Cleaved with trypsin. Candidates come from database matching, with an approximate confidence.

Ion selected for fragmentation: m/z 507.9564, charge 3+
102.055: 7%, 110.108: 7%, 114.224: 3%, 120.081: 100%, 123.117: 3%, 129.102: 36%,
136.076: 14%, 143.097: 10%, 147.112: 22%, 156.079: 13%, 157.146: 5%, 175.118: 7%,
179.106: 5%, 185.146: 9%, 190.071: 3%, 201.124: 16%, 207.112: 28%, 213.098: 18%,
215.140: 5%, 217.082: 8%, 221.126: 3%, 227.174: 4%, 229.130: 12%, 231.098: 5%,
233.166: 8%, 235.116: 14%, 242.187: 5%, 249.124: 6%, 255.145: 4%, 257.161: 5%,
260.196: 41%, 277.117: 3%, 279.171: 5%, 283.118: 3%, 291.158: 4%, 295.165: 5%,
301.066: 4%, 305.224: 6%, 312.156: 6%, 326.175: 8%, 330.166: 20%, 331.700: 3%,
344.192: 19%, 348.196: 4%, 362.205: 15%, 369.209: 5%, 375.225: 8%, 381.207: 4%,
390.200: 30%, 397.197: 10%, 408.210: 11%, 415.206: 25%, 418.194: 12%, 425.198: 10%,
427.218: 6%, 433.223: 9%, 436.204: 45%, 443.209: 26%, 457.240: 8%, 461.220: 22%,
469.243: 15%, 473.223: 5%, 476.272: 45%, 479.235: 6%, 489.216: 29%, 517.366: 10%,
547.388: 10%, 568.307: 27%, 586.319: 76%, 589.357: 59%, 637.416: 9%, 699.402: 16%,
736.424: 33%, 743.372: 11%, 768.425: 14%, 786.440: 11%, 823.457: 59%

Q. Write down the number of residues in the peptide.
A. 13 amino acid residues.

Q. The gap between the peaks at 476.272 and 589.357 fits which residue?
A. The interval measures 113.085 and matches leucine or isoleucine (L/I), residue mass 113.084.

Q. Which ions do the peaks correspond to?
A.
147.112 → y1
260.196 → y2
375.225 → y3
476.272 → y4
589.357 → y5
736.424 → y6
823.457 → y7
257.161 → b2
586.319 → b5
699.402 → b6
786.440 → b7
129.102 → y1-H2O
242.187 → y2-H2O
120.081 → b2-H2O++
469.243 → b4-H2O
568.307 → b5-H2O
768.425 → b7-H2O
201.124 → int TV
215.140 → int LT
217.082 → int TD
231.098 → int ET
312.156 → int ETV-H2O
330.166 → int ETV
362.205 → int FLT
102.055 → imm E

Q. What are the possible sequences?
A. KQETVLSFLTDLK
Conf.: very high, 99%

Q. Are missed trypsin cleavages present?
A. The count is 1, after K1.

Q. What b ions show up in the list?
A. b2, b5, b6 and b7.

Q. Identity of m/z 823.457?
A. m/z 823.457 is assigned as y7, that is, the last 7 residues (SFLTDLK), charge 1+.

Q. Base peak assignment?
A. The identity of the m/z 120.081 peak is b2-H2O++: the first 2 residues (KQ), charge 2+ after loss of water.